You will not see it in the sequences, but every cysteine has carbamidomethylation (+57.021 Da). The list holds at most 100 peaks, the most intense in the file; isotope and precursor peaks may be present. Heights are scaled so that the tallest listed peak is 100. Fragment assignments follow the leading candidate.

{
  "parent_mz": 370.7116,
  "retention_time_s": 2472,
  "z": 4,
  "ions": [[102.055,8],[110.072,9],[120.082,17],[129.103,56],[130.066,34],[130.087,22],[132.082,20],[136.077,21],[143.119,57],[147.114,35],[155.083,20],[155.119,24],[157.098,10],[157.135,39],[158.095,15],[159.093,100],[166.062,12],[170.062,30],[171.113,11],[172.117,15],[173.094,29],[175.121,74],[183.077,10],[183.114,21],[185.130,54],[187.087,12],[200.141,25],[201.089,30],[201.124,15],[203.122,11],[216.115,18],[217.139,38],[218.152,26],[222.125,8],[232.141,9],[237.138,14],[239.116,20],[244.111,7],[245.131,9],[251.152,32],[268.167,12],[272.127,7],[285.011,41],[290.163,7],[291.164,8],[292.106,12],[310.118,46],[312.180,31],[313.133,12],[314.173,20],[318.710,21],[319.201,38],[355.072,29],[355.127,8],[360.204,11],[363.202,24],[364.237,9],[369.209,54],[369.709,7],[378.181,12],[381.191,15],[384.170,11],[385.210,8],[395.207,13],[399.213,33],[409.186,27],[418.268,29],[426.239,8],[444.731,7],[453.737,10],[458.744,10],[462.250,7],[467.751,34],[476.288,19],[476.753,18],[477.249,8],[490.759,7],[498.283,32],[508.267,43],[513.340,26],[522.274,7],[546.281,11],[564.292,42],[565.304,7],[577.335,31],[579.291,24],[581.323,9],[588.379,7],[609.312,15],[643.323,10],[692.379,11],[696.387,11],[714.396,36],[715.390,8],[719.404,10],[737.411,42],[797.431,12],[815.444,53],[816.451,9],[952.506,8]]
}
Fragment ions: {"175.121": "y1", "363.202": "y3", "476.288": "y4", "577.335": "y5", "714.396": "y6", "815.444": "y7", "952.506": "y8", "476.753": "y8^2", "171.113": "b2", "158.095": "y1-NH3", "696.387": "y6-H2O", "797.431": "y7-H2O", "467.751": "y8-H2O^2", "581.323": "y10-NH3^2", "143.119": "a2", "364.237": "internal LLH", "110.072": "Imm-H", "816.451": "y7 iso1"}
Proposed sequence: AVMLLHTHTITSR
Assignment confidence: 0.99
Not ruled out: none
PTMs: none
Formula: C64H110N20O18S
Calculated mass: 1478.8028 Da
Intensity explained: 20%
Backbone bonds with an ion: 8 of 12
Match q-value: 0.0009
Protein match: Stalled ribosome sensor GCN1 (GCN1, Q92616)
Position in protein: 950-962
Precursor neutral mass: 1478.817 Da
Residues the ladder does not order: A1-V2, M3-L5, T11-S12

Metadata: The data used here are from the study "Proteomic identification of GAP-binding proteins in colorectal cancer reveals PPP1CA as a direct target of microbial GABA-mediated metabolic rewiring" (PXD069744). The sample originates from Homo sapiens. Sample details: strain: RKO; material: cell lysate; health: colorectal cancer; treatment: glyceraldehyde 3-phosphate. Digestion: trypsin. Mass spectrometer Orbitrap Fusion Lumos, fragmentation HCD.